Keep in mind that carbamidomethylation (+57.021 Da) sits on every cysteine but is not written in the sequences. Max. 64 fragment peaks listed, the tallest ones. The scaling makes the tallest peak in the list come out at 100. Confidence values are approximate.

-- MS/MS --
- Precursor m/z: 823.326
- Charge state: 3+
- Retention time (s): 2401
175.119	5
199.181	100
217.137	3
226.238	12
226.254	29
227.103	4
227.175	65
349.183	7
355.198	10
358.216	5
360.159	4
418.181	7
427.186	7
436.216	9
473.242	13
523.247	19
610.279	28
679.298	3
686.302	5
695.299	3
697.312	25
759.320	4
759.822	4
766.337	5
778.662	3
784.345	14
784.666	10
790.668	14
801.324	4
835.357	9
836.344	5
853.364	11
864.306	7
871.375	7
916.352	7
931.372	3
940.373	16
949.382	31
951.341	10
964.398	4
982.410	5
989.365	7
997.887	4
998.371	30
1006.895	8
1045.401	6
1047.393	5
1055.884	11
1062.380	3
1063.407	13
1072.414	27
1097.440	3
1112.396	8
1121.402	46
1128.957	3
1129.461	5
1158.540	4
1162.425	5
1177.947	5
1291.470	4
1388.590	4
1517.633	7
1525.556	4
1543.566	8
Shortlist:
1) IIMDPEKSEDDDESS[Phospho]SSSSSSR: 65%
2) IIMDPEKSEDDDES[Phospho]SSSSSSSR: 30%
These differ only in where the modification sits.
Measured neutral mass: 2466.956 Da
Peak assignments for the first candidate: {"y_1": 175.119, "a_2": 199.181, "PE internal": 227.103, "b_2": 227.175, "y_3": 349.183, "PEK internal": 355.198, "b_3": 358.216, "IMD internal": 360.159, "y_9-H3PO4^2": 427.186, "y_4": 436.216, "b_4": 473.242, "y_5": 523.247, "y_6": 610.279, "y_7-H2O": 679.298, "PEKSED internal": 686.302, "y_7": 697.312, "b_13^2": 759.320, "b_13^2 iso1": 759.822, "y_8-H3PO4": 766.337, "precursor-H3PO4^3": 790.668, "y_9-H3PO4": 853.364, "y_8": 864.306, "y_18-H3PO4^2": 949.382, "y_9": 951.341, "y_10-H3PO4": 982.410, "y_18-H2O^2": 989.365, "y_18^2": 998.371, "y_19-H3PO4^2": 1006.895, "y_19^2": 1055.884, "y_10-H2O": 1062.380, "y_20-H3PO4^2": 1072.414, "y_11-H3PO4": 1097.440, "y_20-H2O^2": 1112.396, "y_20^2": 1121.402, "y_21-H3PO4^2": 1128.957, "y_21-H3PO4^2 iso1": 1129.461, "b_10": 1158.540, "y_21^2": 1177.947, "b_12": 1388.590, "b_13": 1517.633, "y_15-H3PO4": 1543.566}

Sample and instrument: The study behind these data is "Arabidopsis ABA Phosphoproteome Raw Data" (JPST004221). The sample was obtained from Arabidopsis thaliana. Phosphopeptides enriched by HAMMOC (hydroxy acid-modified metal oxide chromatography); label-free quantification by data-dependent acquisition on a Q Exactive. The sample: strain: Col-0; genotype: wild type; material: root; treatment: abscisic acid (ABA); dose: 50 µM; time: 0 min; extract: phosphopeptide enrichment (HAMMOC). Digestion enzyme: trypsin. The spectra come from Q Exactive, and fragmentation was by HCD.